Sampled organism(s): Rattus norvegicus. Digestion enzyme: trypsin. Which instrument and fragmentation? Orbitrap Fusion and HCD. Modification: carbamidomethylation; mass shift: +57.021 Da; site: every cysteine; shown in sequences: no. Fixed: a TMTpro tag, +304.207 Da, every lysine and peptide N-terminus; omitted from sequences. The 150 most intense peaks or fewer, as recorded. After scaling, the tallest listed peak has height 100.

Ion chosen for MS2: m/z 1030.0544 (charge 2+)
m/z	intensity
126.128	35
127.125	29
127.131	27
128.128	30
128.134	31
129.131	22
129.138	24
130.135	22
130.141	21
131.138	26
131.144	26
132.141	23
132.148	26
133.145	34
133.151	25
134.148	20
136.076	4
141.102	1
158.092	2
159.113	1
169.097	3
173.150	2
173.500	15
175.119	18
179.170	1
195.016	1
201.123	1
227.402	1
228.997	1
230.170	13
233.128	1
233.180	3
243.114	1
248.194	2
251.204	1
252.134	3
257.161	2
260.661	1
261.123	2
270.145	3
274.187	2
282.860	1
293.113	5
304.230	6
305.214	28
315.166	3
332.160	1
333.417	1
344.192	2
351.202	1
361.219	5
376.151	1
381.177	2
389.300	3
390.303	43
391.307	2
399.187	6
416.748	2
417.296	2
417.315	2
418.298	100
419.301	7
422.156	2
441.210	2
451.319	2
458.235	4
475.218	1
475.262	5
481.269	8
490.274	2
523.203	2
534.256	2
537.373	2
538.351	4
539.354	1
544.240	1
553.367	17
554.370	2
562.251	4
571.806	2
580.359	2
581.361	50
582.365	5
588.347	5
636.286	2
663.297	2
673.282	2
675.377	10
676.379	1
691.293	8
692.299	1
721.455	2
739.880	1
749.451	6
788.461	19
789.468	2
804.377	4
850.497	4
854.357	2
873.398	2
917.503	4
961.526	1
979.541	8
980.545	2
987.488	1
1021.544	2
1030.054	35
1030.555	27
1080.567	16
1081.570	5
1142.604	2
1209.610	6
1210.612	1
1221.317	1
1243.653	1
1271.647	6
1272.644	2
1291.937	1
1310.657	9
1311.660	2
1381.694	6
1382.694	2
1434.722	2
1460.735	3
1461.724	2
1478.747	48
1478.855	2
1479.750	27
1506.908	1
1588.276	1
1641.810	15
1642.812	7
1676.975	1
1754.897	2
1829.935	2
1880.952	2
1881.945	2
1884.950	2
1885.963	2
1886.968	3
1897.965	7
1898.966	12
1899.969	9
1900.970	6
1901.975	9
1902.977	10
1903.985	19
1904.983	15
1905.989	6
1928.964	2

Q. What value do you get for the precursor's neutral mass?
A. 2058.094 Da, i.e. (m/z − 1.00728) × 2.

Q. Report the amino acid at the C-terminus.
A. R, arginine.

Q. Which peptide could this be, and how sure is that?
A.
1. LYPATEYEISLNSVR	99%

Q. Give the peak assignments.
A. 126.13 -> tag reporter; 127.13 -> tag reporter; 127.13 -> tag reporter; 128.13 -> tag reporter; 128.13 -> tag reporter; 129.13 -> tag reporter; 129.14 -> tag reporter; 130.14 -> tag reporter; 130.14 -> tag reporter; 131.14 -> tag reporter; 131.14 -> tag reporter; 132.14 -> tag reporter; 132.15 -> tag reporter; 133.15 -> tag reporter; 133.15 -> tag reporter; 134.15 -> tag reporter; 136.08 -> immonium Y; 141.10 -> int PA-CO; 158.09 -> y1-NH3; 169.10 -> int PA; 175.12 -> y1; 201.12 -> int IS; 233.13 -> int YP-CO; 252.13 -> int PAT-H2O; 257.16 -> y2-NH3; 261.12 -> int YP; 270.15 -> int PAT; 274.19 -> y2; 293.11 -> int EY; 305.21 -> tag ion; 315.17 -> int SLN; 332.16 -> int YPA; 344.19 -> y3-NH3; 361.22 -> y3; 390.30 -> a1; 391.31 -> a1 isotope; 399.19 -> int PATE; 418.30 -> b1; 419.30 -> b1 isotope; 422.16 -> int EYE; 458.24 -> y4-NH3; 475.26 -> y4; 523.20 -> int TEYE; 553.37 -> a2; 554.37 -> a2 isotope; 562.25 -> int PATEY; 581.36 -> b2; 582.37 -> b2 isotope; 588.35 -> y5; 675.38 -> y6; 676.38 -> y6 isotope; 691.29 -> int PATEYE; 692.30 -> int PATEYE isotope; 721.46 -> a4; 739.88 -> y13(2+); 749.45 -> b4; 788.46 -> y7; 789.47 -> y7 isotope; 850.50 -> b5; 917.50 -> y8; 961.53 -> b6-H2O; 979.54 -> b6; 980.55 -> b6 isotope; 1021.54 -> prec-NH3(2+); 1030.05 -> prec(2+); 1030.56 -> prec(2+) isotope; 1080.57 -> y9; 1081.57 -> y9 isotope; 1142.60 -> b7; 1209.61 -> y10; 1210.61 -> y10 isotope; 1243.65 -> a8; 1271.65 -> b8; 1272.64 -> b8 isotope; 1310.66 -> y11; 1311.66 -> y11 isotope; 1381.69 -> y12; 1382.69 -> y12 isotope; 1460.74 -> y13-H2O; 1478.75 -> y13; 1479.75 -> y13 isotope; 1641.81 -> y14; 1642.81 -> y14 isotope

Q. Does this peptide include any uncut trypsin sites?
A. The peptide contains none.

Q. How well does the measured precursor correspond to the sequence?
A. Theory gives m/z 1030.0552; the error is then -0.8 ppm.

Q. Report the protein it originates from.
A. Tenascin-R (Tnr, F1LQ63), residues 923 to 937.

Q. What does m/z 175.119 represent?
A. What appears at m/z 175.119 is y1, namely the last residue (R), charge 1+.